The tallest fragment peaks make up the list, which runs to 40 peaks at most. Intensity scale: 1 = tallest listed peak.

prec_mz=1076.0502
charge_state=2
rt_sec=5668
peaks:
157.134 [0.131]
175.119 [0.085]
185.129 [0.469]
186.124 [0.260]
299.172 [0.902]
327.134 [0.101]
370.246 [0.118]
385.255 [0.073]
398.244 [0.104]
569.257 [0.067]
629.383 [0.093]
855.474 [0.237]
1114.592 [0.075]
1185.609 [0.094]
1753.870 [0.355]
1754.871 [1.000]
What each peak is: y1 (175.12) | y3 (385.26) | y5 (629.38) | y7 (855.47) | y9 (1114.59) | y10 (1185.61) | y15 (1753.87) | b2 (185.13) | b3 (299.17) | b4 (398.24) | a2 (157.13) | a4 (370.25) | int. PND (327.13) | int. PNDLE (569.26)
What it could be: {"ALNVPNDLEAMQPEPFPLR": "99%"}
Formula: C96H151N25O29S
Calculated monoisotopic mass: 2150.0830 Da
Mass error: +1.3 ppm
Bonds covered: 9 of 18
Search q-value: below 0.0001

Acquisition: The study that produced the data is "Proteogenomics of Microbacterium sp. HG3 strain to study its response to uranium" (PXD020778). Species sampled: Microbacterium sp. Sample conditions: strain: HG3. The proteins underwent trypsin digestion. Mass spectrometer used: Q Exactive HF.